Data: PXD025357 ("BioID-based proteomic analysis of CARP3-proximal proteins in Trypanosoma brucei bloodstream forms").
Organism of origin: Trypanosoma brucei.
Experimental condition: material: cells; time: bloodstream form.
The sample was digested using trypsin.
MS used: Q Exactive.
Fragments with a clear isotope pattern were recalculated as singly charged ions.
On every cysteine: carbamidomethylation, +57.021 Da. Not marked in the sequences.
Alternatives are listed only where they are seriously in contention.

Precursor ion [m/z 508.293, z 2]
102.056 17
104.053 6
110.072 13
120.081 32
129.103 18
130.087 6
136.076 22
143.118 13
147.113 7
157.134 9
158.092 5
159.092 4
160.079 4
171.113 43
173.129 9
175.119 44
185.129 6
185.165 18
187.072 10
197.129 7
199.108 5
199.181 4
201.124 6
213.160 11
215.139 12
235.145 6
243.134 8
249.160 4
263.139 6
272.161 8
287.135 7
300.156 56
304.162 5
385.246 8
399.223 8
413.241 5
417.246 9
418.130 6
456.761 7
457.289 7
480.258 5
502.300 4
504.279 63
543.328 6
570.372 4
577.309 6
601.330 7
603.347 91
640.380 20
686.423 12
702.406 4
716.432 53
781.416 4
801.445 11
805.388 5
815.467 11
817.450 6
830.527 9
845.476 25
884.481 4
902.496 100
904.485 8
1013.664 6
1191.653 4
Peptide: IGEIVSIER
Match probability: 99%
Modified residues: none; Calculated monoisotopic mass: 1014.5710 Da; Share of listed intensity explained: 67%; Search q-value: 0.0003; Protein: 40S ribosomal protein S4 (Tb11.02.1085, Q386F2); Residues the ladder does not order: none
Explained peaks: y1 175.119, y2 304.162, y3 417.246, y4 504.279, y5 603.347, y6 716.432, y7 845.476, y8 902.496, b2 171.113, b3 300.156, b4 413.241, y1-NH3 158.092, y2-NH3 287.135, y8-H2O 884.481, a2 143.118, a3 272.161, a4 385.246, internal SI-CO 173.129, internal IV-CO 185.165, internal GE 187.072, internal SI 201.124, internal IV 213.160, internal EI-CO 215.139, internal EI 243.134, internal GEIV 399.223, E immonium 102.056